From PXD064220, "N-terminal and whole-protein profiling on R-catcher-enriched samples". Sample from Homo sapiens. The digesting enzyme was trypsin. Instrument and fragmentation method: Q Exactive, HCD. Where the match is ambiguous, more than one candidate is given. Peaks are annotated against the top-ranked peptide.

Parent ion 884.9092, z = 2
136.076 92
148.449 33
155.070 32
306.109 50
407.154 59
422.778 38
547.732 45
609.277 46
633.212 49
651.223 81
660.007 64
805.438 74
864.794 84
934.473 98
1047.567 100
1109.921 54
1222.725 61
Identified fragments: 805.438 = y7 | 934.473 = y8 | 1047.567 = y9 | 306.109 = b2 | 407.154 = b3 | 651.223 = b5 | 633.212 = b5-H2O | 136.076 = imm(Y)
Suggested sequence: [Formyl]-NYTDEAIETDDLTIK, probability 40%